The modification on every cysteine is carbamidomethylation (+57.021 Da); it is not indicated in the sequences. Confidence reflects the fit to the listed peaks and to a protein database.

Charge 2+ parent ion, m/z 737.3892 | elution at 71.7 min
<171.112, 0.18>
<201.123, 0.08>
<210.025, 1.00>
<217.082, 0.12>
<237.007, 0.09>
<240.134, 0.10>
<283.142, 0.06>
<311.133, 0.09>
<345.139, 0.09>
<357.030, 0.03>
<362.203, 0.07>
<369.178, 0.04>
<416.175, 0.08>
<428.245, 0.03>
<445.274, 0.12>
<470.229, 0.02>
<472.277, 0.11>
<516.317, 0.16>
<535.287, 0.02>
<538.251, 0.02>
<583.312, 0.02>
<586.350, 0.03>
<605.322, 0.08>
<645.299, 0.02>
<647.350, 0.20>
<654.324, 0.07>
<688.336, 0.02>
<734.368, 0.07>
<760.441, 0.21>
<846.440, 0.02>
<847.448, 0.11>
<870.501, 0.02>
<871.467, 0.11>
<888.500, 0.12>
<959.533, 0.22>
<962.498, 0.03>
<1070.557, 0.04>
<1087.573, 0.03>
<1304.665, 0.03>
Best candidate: VASEQAQLMANLAK
Conf.: firm, 99%
PTMs: none
Calculated monoisotopic mass: 1472.7657 Da
Intensity explained: 49%
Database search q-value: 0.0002
Explained peaks: [(171.112, "b2"), (201.123, "y2-NH3"), (217.082, "int SE"), (240.134, "b3-H2O"), (345.139, "int SEQ"), (369.178, "b4-H2O"), (416.175, "int ASEQ"), (428.245, "y4-NH3"), (445.274, "y4"), (516.317, "y5"), (647.350, "y6"), (760.441, "y7"), (871.467, "y8-NH3"), (888.500, "y8"), (959.533, "y9"), (1070.557, "y10-NH3"), (1087.573, "y10")]

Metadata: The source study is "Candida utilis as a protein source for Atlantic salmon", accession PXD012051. Material from Salmo salar was analysed. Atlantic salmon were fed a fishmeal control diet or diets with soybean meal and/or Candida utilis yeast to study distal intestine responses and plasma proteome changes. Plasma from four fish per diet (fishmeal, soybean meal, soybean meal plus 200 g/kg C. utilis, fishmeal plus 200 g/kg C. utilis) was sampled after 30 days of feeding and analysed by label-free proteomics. Sample details: material: blood plasma. Digest: trypsin. The data come from Q Exactive.